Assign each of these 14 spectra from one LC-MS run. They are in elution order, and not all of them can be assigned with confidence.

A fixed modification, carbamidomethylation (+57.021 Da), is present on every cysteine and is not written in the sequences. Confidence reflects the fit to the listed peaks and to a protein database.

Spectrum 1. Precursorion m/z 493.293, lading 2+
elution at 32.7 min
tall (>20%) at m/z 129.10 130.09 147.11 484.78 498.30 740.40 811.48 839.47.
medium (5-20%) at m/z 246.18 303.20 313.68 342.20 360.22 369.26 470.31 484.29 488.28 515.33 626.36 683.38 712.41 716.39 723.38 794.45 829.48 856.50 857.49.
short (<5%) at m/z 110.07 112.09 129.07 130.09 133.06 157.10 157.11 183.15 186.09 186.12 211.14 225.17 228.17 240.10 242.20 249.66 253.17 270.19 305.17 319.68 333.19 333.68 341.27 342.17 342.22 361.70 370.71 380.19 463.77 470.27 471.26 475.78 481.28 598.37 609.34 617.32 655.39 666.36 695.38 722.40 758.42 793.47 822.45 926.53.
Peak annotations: {"112.09": "imm. R-NH3", "129.10": "y1-H2O", "130.09": "y1-NH3", "147.11": "y1", "157.10": "int(GV)", "186.09": "int(QG)", "228.17": "y2-H2O", "242.20": "a2", "246.18": "y2", "249.66": "b4 2+", "253.17": "b2-NH3", "270.19": "b2", "303.20": "y3", "305.17": "b5-NH3 2+", "313.68": "b5 2+", "333.19": "b6-H2O 2+", "333.68": "b6-NH3 2+", "341.27": "a3", "342.20": "b6 2+", "360.22": "y4", "361.70": "b7-H2O 2+", "369.26": "b3", "370.71": "b7 2+", "470.31": "a4", "471.26": "y5-NH3", "481.28": "b4-NH3", "484.29": "precursor-H2O 2+", "484.78": "precursor-NH3 2+", "488.28": "y5", "498.30": "b4", "598.37": "a5", "609.34": "b5-NH3", "617.32": "y6", "626.36": "b5", "655.39": "a6", "666.36": "b6-NH3", "683.38": "b6", "712.41": "a7", "716.39": "y7", "722.40": "b7-H2O", "723.38": "b7-NH3", "740.40": "b7", "811.48": "a8", "822.45": "b8-NH3", "829.48": "y8", "839.47": "b8"}
ID: RLVEQGGVK
How sure: 99%
Modifications: none | Backbone bonds with an ion: 8 of 8 | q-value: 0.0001

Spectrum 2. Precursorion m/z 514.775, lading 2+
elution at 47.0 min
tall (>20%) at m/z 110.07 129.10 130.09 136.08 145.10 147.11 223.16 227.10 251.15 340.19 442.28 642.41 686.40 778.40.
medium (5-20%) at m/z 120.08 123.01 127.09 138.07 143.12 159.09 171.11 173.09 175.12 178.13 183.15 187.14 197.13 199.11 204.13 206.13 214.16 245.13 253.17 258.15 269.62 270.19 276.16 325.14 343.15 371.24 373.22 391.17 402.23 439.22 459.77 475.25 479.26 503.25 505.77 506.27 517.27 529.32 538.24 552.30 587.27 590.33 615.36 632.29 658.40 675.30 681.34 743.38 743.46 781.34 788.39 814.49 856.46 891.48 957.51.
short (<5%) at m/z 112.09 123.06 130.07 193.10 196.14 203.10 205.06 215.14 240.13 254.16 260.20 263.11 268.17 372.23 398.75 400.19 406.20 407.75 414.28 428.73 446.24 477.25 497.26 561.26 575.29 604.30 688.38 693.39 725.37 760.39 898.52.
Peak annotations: {"110.07": "imm. H", "129.10": "y1-H2O", "130.09": "y1-NH3", "136.08": "imm. Y", "147.11": "y1", "223.16": "a2", "251.15": "b2", "258.15": "y2-H2O", "276.16": "y2", "340.19": "int(LPE)", "406.20": "int(ELY)", "439.22": "y3", "477.25": "b4", "503.25": "int(PELY)", "505.77": "precursor-H2O 2+", "506.27": "precursor-H2O 2+ M+1", "552.30": "y4", "590.33": "b5", "632.29": "int(PELYE)", "681.34": "y5", "760.39": "y6-H2O", "778.40": "y6", "891.48": "y7"}
ID: HLPELYEK
How sure: 99%
Modifications: none | Backbone bonds with an ion: 7 of 7 | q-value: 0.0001

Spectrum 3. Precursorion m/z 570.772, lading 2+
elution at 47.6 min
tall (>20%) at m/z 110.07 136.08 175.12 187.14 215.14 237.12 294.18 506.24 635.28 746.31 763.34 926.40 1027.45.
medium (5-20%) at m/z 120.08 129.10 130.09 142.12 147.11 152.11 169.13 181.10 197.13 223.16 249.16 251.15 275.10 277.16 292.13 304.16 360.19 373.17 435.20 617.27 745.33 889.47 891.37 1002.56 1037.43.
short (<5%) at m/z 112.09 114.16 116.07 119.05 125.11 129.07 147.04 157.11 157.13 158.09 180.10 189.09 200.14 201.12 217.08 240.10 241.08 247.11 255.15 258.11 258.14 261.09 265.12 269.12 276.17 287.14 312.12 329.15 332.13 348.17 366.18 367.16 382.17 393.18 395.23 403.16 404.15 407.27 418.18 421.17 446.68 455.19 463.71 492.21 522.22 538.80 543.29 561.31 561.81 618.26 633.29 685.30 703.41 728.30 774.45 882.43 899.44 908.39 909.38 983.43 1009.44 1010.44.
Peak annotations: {"112.09": "imm. R-NH3", "136.08": "imm. Y", "157.11": "y1-H2O", "158.09": "y1-NH3", "175.12": "y1", "187.14": "a2", "197.13": "b2-H2O", "215.14": "b2", "237.12": "int(TY-CO)", "240.10": "int(QE-H2O)", "247.11": "int(TY-H2O)", "258.11": "int(QE)", "261.09": "int(ME)", "265.12": "int(TY)", "287.14": "y2-NH3", "292.13": "int(YQ)", "304.16": "y2", "329.15": "int(QEA)", "332.13": "int(EAM)", "360.19": "b3-H2O", "373.17": "y6-H2O 2+", "382.17": "y6 2+", "393.18": "int(TYQ)", "403.16": "int(YQE-H2O)", "418.18": "y3-NH3", "421.17": "int(YQE)", "435.20": "y3", "455.19": "y7-NH3 2+", "463.71": "y7 2+", "492.21": "int(YQEA)", "506.24": "y4", "522.22": "int(TYQE)", "617.27": "y5-H2O", "635.28": "y5", "745.33": "y6-H2O", "746.31": "y6-NH3", "763.34": "y6", "908.39": "y7-H2O", "909.38": "y7-NH3", "926.40": "y7", "1009.44": "y8-H2O", "1010.44": "y8-H2O M+1", "1027.45": "y8"}
ID: LTYQEAMER
How sure: 99%
Modifications: none | Backbone bonds with an ion: 8 of 8 | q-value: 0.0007

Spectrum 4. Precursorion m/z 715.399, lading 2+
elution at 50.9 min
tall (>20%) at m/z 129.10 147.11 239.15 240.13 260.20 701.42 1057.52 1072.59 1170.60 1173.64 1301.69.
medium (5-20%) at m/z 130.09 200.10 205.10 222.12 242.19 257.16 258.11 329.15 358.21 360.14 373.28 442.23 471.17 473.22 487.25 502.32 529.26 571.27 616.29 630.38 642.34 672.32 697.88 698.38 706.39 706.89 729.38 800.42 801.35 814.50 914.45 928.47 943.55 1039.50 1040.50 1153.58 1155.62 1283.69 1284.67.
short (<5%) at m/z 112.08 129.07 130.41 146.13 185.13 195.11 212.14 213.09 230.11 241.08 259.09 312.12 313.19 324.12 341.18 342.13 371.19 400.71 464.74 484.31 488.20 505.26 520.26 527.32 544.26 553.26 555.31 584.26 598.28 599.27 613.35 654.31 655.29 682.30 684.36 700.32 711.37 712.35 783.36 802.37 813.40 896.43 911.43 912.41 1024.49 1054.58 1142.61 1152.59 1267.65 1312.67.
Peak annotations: {"129.10": "y1-H2O", "130.09": "y1-NH3", "147.11": "y1", "185.13": "int(IA)", "200.10": "int(AQ)", "230.11": "int(QT)", "239.15": "b2-H2O", "240.13": "b2-NH3", "241.08": "int(EE-H2O)", "242.19": "y2-H2O", "257.16": "b2", "258.11": "int(QE)", "259.09": "int(EE)", "260.20": "y2", "313.19": "int(IAQ)", "329.15": "int(AQE)", "341.18": "b3-NH3", "342.13": "int(TEE-H2O)", "358.21": "b3", "360.14": "int(TEE)", "371.19": "int(QEI)", "373.28": "y3", "400.71": "b7 2+", "442.23": "int(EIAQ)", "464.74": "b8 2+", "473.22": "int(TEEI)", "484.31": "y4-H2O", "487.25": "b4", "488.20": "int(QTEE)", "502.32": "y4", "520.26": "b9-H2O 2+", "529.26": "b9 2+", "598.28": "b5-H2O", "599.27": "b5-NH3", "613.35": "y5-NH3", "616.29": "b5", "630.38": "y5", "642.34": "b11 2+", "701.42": "y6", "706.39": "precursor-H2O 2+", "706.89": "precursor-NH3 2+", "711.37": "b6-H2O", "712.35": "b6-NH3", "729.38": "b6", "800.42": "b7", "814.50": "y7", "928.47": "b8", "943.55": "y8", "1039.50": "b9-H2O", "1040.50": "b9-NH3", "1054.58": "y9-H2O", "1057.52": "b9", "1072.59": "y9", "1142.61": "a10", "1152.59": "b10-H2O", "1153.58": "b10-NH3", "1155.62": "y10-H2O", "1170.60": "b10", "1173.64": "y10", "1283.69": "b11", "1284.67": "y11-NH3", "1301.69": "y11"}
ID: KQTEEIAQEIIK
How sure: 99%
Modifications: none | Backbone bonds with an ion: 11 of 11 | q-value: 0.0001

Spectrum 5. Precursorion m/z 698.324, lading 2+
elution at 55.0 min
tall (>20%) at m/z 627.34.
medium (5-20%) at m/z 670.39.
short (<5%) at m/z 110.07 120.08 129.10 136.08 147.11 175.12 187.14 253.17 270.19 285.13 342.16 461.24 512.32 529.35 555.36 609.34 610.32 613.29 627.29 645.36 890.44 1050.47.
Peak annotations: {"129.10": "y1-H2O", "147.11": "y1", "187.14": "a2", "461.24": "y5", "627.34": "y7-H2O", "645.36": "y7", "890.44": "y9", "1050.47": "y10"}
ID: LTMCNMAIEAGGK
How sure: 85%
Not ruled out: another sequence or form [15%]
Modifications: only the fixed ones | Backbone bonds with an ion: 5 of 12 | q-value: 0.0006

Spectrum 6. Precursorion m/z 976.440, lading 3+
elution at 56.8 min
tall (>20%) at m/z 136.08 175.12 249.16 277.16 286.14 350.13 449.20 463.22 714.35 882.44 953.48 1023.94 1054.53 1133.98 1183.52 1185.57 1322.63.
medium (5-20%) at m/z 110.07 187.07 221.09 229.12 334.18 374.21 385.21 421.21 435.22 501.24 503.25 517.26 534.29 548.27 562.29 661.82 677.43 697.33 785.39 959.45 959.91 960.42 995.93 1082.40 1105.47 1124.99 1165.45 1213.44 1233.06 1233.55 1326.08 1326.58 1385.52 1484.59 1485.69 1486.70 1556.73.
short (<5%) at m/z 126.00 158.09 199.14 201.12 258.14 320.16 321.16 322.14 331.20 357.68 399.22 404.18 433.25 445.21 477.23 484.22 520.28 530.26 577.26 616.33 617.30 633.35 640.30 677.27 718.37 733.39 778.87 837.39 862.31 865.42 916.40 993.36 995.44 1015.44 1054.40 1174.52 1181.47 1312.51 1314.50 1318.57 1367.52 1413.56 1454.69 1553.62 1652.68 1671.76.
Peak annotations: {"110.07": "imm. H", "136.08": "imm. Y", "158.09": "y1-NH3", "175.12": "y1", "187.07": "int(GE)", "199.14": "int(VV)", "201.12": "int(EV-CO)", "221.09": "int(YG)", "229.12": "int(EV)", "249.16": "a2", "277.16": "b2", "286.14": "int(GEV)", "320.16": "int(VGY)", "334.18": "b3", "350.13": "int(YGE)", "357.68": "y8 2+", "374.21": "y4", "385.21": "int(GEVV)", "435.22": "a4", "445.21": "b4-H2O", "449.20": "int(YGEV)", "463.22": "b4", "503.25": "y5", "534.29": "a5", "562.29": "b5", "617.30": "y7", "661.82": "y14 2+", "697.33": "y8-NH3", "714.35": "y8", "718.37": "b7", "778.87": "y16 2+", "785.39": "y9", "865.42": "y10-NH3", "882.44": "y10", "916.40": "y18 2+", "953.48": "y11", "959.91": "y19 2+", "995.44": "y20 2+", "995.93": "y20 2+ M+1", "1023.94": "y21 2+", "1054.53": "y12", "1105.47": "y22 2+", "1124.99": "y23-H2O 2+", "1133.98": "y23 2+", "1174.52": "y24-H2O 2+", "1183.52": "y24 2+", "1185.57": "y13", "1233.06": "y25 2+", "1233.55": "y25 2+ M+1", "1322.63": "y14", "1326.08": "y27 2+", "1326.58": "y27 2+ M+1", "1485.69": "y15", "1486.70": "y15 M+1", "1556.73": "y16", "1671.76": "y17"}
ID: IYGEVVGYGASCDAYHMTAPAPGGEGAAR
How sure: 99%
Modifications: only the fixed ones | Backbone bonds with an ion: 24 of 28 | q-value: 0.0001

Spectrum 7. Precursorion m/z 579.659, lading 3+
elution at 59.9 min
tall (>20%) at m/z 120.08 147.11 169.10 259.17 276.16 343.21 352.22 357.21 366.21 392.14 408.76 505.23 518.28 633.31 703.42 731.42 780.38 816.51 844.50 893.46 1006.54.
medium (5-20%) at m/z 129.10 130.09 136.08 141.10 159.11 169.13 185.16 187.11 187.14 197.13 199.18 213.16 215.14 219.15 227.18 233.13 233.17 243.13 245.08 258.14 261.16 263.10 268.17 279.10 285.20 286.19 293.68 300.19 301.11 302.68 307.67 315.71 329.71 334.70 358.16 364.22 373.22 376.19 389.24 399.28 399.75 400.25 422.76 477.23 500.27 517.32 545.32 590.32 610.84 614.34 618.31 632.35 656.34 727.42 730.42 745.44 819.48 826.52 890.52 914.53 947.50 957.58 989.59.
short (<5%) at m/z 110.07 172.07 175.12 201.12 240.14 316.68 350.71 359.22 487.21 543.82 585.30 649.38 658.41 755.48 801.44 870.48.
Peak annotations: {"120.08": "imm. F", "129.10": "y1-H2O", "130.09": "y1-NH3", "136.08": "imm. Y", "147.11": "y1", "159.11": "int(SV-CO)", "169.10": "int(SV-H2O)", "185.16": "int(VI-CO)", "187.11": "int(SV)", "199.18": "int(IL-CO)", "213.16": "int(VI)", "215.14": "int(EI-CO)", "227.18": "int(IL)", "233.17": "int(LF-CO)", "243.13": "int(EI)", "245.08": "int(DE)", "258.14": "y2-H2O", "261.16": "int(LF)", "263.10": "int(FD)", "276.16": "y2", "285.20": "b2", "307.67": "b5-H2O 2+", "316.68": "b5 2+", "357.21": "b6-H2O 2+", "358.16": "int(DEI)", "366.21": "b6 2+", "376.19": "int(LFD)", "389.24": "y3", "392.14": "int(FDE)", "422.76": "b7 2+", "500.27": "y4-H2O", "505.23": "int(LFDE)", "517.32": "a4", "518.28": "y4", "543.82": "b9-H2O 2+", "545.32": "b4", "614.34": "b5-H2O", "632.35": "b5", "633.31": "y5", "703.42": "a6", "731.42": "b6", "780.38": "y6", "816.51": "a7", "844.50": "b7", "893.46": "y7", "957.58": "b8", "1006.54": "y8"}
ID: RKPYSVILFDEIEK
How sure: 99%
Modifications: none | Backbone bonds with an ion: 11 of 13 | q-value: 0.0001

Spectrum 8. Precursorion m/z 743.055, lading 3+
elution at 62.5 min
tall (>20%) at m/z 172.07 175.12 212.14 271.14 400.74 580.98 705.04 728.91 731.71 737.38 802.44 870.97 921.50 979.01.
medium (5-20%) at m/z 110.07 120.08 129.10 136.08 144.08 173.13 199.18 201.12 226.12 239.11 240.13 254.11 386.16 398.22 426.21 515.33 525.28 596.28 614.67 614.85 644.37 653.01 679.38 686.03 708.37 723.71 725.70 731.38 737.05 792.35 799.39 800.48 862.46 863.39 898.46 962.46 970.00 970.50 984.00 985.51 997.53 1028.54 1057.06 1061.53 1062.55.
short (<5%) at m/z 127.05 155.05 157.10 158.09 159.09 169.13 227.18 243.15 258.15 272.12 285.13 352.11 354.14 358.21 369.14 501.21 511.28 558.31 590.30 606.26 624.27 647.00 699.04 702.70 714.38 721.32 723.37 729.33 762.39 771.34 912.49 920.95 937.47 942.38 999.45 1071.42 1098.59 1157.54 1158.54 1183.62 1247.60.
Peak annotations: {"110.07": "imm. H", "120.08": "imm. F", "129.10": "int(GV-CO)", "144.08": "a2", "155.05": "b2-NH3", "157.10": "int(GV)", "158.09": "y1-NH3", "172.07": "b2", "173.13": "int(LS-CO)", "175.12": "y1", "199.18": "int(LL-CO)", "201.12": "int(LS)", "227.18": "int(LL)", "239.11": "int(TH)", "243.15": "a3", "254.11": "b3-NH3", "271.14": "b3", "272.12": "int(GVD)", "285.13": "int(HF)", "354.14": "int(DTH)", "369.14": "b4-NH3", "386.16": "b4", "400.74": "y6 2+", "501.21": "int(DTHF)", "515.33": "y4", "558.31": "y9 2+", "596.28": "a6", "606.26": "b6-H2O", "614.85": "y10 2+", "624.27": "b6", "644.37": "y5", "653.01": "y16 3+", "679.38": "y11 2+", "686.03": "y17 3+", "705.04": "y18 3+", "728.91": "y12 2+", "737.05": "precursor-H2O 3+", "737.38": "precursor-NH3 3+", "771.34": "b7", "800.48": "y6", "802.44": "y13 2+", "862.46": "y14-NH3 2+", "870.97": "y14 2+", "912.49": "y15-H2O 2+", "920.95": "b16 2+", "921.50": "y15 2+", "970.00": "y16-H2O 2+", "970.50": "y16-NH3 2+", "979.01": "y16 2+", "985.51": "y8-NH3", "999.45": "b9", "1028.54": "y17 2+", "1057.06": "y18 2+", "1098.59": "y9-NH3"}
ID: NGVDTHFVELLSDREQIVR
How sure: 99%
Modifications: none | Backbone bonds with an ion: 15 of 18 | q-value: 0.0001

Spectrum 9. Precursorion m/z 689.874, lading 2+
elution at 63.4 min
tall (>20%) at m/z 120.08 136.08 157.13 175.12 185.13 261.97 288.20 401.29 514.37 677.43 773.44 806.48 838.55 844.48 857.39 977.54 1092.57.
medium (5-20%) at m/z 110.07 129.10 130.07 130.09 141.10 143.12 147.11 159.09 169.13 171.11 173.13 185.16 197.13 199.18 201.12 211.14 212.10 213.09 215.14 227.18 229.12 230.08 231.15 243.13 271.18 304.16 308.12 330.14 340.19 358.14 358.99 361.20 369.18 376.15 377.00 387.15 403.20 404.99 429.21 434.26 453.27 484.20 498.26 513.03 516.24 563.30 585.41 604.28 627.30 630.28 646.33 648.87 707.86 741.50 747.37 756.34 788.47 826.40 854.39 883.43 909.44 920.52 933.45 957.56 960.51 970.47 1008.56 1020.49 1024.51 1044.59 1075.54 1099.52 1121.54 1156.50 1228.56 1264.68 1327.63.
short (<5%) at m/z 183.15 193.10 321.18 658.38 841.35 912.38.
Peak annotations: {"136.08": "imm. Y", "175.12": "y1", "213.09": "b2-H2O", "271.18": "y2-NH3", "288.20": "y2", "376.15": "b3-H2O", "585.41": "y5", "741.50": "y7", "838.55": "y8"}
ID: ETYM[Oxidation]PGVILAIR
How sure: 90%
Modifications: oxidation on M4 | Backbone bonds with an ion: 5 of 11 | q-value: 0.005
Probably co-isolated: IGYSIAPLELSSK, 2+, precursor 689.39. Ions: y1 147.11, b2 171.11, y3 321.18, y4 434.26, y5 563.30, y7 773.44, y8 844.48, y9 957.56, y10 1044.59, y12 1264.68

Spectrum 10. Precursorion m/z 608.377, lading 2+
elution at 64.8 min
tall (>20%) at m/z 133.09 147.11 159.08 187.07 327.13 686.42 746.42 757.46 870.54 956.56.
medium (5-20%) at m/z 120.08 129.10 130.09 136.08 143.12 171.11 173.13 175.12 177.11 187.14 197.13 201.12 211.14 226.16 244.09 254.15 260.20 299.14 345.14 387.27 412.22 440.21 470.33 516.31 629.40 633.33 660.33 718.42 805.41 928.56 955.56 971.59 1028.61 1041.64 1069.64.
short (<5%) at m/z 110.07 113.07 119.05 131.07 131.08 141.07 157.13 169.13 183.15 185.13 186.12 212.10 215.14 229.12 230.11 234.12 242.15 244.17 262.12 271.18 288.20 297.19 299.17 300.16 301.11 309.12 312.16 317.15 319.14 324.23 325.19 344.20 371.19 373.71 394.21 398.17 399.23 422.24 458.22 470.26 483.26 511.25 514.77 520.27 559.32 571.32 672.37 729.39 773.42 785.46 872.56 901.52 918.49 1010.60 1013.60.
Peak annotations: {"120.08": "imm. F", "129.10": "y1-H2O", "130.09": "y1-NH3", "147.11": "y1", "260.20": "y2", "324.23": "int(LPL)", "373.71": "b6 2+", "422.24": "b7 2+", "470.33": "y4", "633.33": "b5", "718.42": "a6", "729.39": "b6-NH3", "746.42": "b6", "928.56": "a8", "956.56": "b8", "1041.64": "a9", "1069.64": "b9"}
ID: RLESFLPLIK
How sure: 70%
Not ruled out: another sequence or form [30%]
Probably co-isolated: DAGTIAGLEVLR, 2+, precursor 607.84. Ions: y1 175.12, b2 187.07, b3 244.09, y2 288.20, b4 345.14, y3 387.27, b5 458.22, y4 516.31, y5 629.40, y6 686.42, y7 757.46, y8 870.54, y9 971.59, y10 1028.61

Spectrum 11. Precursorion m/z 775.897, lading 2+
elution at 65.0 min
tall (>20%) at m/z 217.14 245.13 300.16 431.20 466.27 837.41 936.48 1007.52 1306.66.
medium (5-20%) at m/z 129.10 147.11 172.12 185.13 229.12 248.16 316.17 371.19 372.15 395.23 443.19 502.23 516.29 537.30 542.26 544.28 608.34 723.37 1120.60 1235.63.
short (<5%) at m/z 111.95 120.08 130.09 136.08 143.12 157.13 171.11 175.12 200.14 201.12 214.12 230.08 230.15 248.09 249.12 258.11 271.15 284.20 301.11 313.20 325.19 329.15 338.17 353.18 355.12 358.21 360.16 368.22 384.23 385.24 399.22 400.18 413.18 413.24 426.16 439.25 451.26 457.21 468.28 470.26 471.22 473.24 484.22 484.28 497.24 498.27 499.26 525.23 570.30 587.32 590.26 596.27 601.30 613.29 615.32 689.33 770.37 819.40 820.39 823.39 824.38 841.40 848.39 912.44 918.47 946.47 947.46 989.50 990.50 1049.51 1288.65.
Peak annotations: {"120.08": "imm. F", "129.10": "y1-H2O", "130.09": "y1-NH3", "143.12": "int(AV-CO)", "147.11": "y1", "157.13": "int(LA-CO)", "171.11": "int(AV)", "185.13": "int(LA)", "201.12": "int(DL-CO)", "214.12": "int(VN)", "217.14": "a2", "229.12": "int(DL)", "230.08": "int(ND)", "230.15": "y2-H2O", "245.13": "b2", "248.16": "y2", "249.12": "int(FT)", "258.11": "int(DAA)", "284.20": "int(LAV)", "300.16": "int(LAD)", "301.11": "int(NDA)", "316.17": "b3", "329.15": "int(VND)", "353.18": "y7-H2O 2+", "371.19": "int(ADLA)", "372.15": "int(NDAA)", "395.23": "y3", "399.22": "int(DLAV)", "400.18": "int(AVND)", "413.18": "b4-H2O", "413.24": "int(LADL)", "431.20": "b4", "466.27": "y4", "516.29": "a5", "537.30": "y5", "544.28": "b5", "587.32": "a6", "608.34": "y6", "615.32": "b6", "723.37": "y7", "819.40": "y8-H2O", "820.39": "y8-NH3", "837.41": "y8", "918.47": "y9-H2O", "936.48": "y9", "989.50": "y10-H2O", "990.50": "y10-NH3", "1007.52": "y10", "1120.60": "y11", "1235.63": "y12", "1288.65": "y13-H2O", "1306.66": "y13"}
ID: MLADLAVNDAAAFTK
How sure: 99%
Modifications: none | Backbone bonds with an ion: 13 of 14 | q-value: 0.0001

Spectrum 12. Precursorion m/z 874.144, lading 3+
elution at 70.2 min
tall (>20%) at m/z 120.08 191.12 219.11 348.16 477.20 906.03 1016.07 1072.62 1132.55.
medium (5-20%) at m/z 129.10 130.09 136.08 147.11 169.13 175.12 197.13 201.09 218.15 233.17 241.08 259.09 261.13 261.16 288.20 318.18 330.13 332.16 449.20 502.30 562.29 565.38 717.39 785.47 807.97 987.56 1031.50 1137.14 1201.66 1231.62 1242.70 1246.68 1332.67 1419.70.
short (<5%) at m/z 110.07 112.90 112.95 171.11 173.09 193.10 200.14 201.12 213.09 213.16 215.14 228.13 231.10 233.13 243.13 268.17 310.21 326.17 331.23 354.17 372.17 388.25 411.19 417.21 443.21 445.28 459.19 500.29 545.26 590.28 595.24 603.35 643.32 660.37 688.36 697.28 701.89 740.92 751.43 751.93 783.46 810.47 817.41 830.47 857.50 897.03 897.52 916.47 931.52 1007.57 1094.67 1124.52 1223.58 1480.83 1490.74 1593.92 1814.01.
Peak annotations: {"120.08": "imm. F", "129.10": "y1-H2O", "130.09": "y1-NH3", "136.08": "imm. Y", "147.11": "y1", "169.13": "int(PV-CO)", "173.09": "int(AE-CO)", "191.12": "a2", "197.13": "int(PV)", "200.14": "y2-H2O", "201.09": "int(AE)", "201.12": "y2-NH3", "213.16": "int(VI)", "215.14": "int(TL)", "218.15": "y2", "219.11": "b2", "228.13": "int(LGG)", "231.10": "int(EE-CO)", "241.08": "int(EE-H2O)", "243.13": "int(EI)", "259.09": "int(EE)", "310.21": "int(PVI)", "330.13": "int(AEE)", "331.23": "y3", "348.16": "b3", "354.17": "int(EEI-H2O)", "372.17": "int(EEI)", "388.25": "y4", "417.21": "int(GYPV)", "443.21": "int(AEEI)", "445.28": "y5", "449.20": "a4", "459.19": "b4-H2O", "477.20": "b4", "502.30": "y6", "562.29": "a5", "565.38": "int(PVIVR)", "590.28": "b5", "603.35": "y7", "660.37": "y8", "701.89": "y15 2+", "717.39": "y9", "751.43": "y16 2+", "751.93": "y16 2+ M+1", "807.97": "y17 2+", "830.47": "y10", "857.50": "y18 2+", "897.03": "y19-H2O 2+", "897.52": "y19-NH3 2+", "906.03": "y19 2+", "931.52": "y11", "987.56": "y20 2+", "1016.07": "y21 2+", "1072.62": "y22 2+", "1137.14": "y23 2+", "1201.66": "y24 2+", "1246.68": "y14"}
ID: FAEEIGYPVIVRPAFTLGGTGGGIAK
How sure: 99%
Modifications: none | Backbone bonds with an ion: 22 of 25 | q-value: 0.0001
Probably co-isolated: LGFVTVTDVEVADDLR, 2+, precursor 874.96. Ions: b2 171.11, y1 175.12, y2 288.20, b3 318.18, y6 688.36, y7 817.41, y8 916.47, y9 1031.50, y10 1132.55, y11 1231.62, y12 1332.67

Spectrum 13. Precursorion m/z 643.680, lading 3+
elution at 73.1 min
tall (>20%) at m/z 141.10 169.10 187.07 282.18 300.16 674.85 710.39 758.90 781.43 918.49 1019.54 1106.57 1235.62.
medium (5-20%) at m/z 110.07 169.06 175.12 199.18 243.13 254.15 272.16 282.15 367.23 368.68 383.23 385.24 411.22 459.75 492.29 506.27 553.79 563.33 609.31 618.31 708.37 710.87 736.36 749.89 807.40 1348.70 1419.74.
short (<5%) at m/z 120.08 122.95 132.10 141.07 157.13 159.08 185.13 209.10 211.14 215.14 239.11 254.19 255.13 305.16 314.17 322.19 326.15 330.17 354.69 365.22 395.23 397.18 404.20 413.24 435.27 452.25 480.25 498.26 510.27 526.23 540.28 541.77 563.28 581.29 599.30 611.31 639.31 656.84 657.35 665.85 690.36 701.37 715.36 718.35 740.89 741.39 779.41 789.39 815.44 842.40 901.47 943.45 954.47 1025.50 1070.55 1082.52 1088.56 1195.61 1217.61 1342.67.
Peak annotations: {"110.07": "imm. H", "120.08": "imm. F", "141.10": "int(PA-CO)", "157.13": "int(AL-CO)", "159.08": "a2", "169.06": "b2-H2O", "169.10": "int(PA)", "175.12": "y1", "185.13": "int(AL)", "187.07": "b2", "209.10": "int(HA)", "211.14": "int(IP)", "215.14": "int(LE-CO)", "239.11": "int(TH)", "243.13": "int(LE)", "272.16": "a3", "282.15": "b3-H2O", "282.18": "int(IPA)", "300.16": "b3", "305.16": "y2-NH3", "314.17": "int(ALE)", "322.19": "y2", "326.15": "int(STH)", "330.17": "int(LES)", "385.24": "a4", "395.23": "b4-H2O", "397.18": "int(STHA)", "411.22": "int(PALE)", "413.24": "b4", "435.27": "y3", "459.75": "y8 2+", "492.29": "y4", "498.26": "int(PALES)", "510.27": "y9 2+", "553.79": "y10 2+", "563.33": "y5", "599.30": "int(PALEST)", "609.31": "y11-H2O 2+", "618.31": "y11 2+", "665.85": "y12-H2O 2+", "674.85": "y12 2+", "701.37": "y13-H2O 2+", "710.39": "y6", "749.89": "y14-H2O 2+", "758.90": "y14 2+", "781.43": "y7", "815.44": "y15 2+", "901.47": "y8-NH3", "918.49": "y8", "1019.54": "y9", "1088.56": "y10-H2O", "1106.57": "y10", "1217.61": "y11-H2O", "1235.62": "y11", "1348.70": "y12", "1419.74": "y13"}
ID: EGLIPALESTHAFAGLFR
How sure: 99%
Modifications: none | Backbone bonds with an ion: 16 of 17 | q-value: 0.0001

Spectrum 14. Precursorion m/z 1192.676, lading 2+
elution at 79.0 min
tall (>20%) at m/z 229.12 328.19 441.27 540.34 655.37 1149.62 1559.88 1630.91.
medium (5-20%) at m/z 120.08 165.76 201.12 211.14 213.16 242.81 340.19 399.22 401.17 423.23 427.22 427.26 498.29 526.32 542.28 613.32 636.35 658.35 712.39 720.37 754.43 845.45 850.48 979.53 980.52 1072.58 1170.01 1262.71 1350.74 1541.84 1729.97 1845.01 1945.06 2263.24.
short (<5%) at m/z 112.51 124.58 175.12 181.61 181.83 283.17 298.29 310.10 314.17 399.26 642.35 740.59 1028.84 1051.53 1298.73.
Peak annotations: {"120.08": "imm. F", "175.12": "y1", "201.12": "a2", "211.14": "int(PL)", "213.16": "int(IV)", "229.12": "b2", "314.17": "int(VDV)", "328.19": "b3", "423.23": "y3", "427.26": "int(VLVD)", "441.27": "b4", "540.34": "b5", "636.35": "y6", "655.37": "b6", "754.43": "b7", "850.48": "y8", "979.53": "y9", "1149.62": "y11", "1262.71": "y12", "1559.88": "y15", "1630.91": "y16", "1729.97": "y17", "1845.01": "y18"}
ID: DIVLVDVAPLSLGIETLGGVFTR
How sure: 99%
Modifications: none | Backbone bonds with an ion: 14 of 22 | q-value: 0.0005

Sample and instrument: Sample species: Dehalobacter restrictus. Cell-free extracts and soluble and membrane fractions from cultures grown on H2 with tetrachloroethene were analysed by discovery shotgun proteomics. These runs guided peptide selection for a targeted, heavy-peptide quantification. Peptides were produced with trypsin as the protease. For these measurements the instrument was Orbitrap Exploris 480 and fragmentation was done by HCD.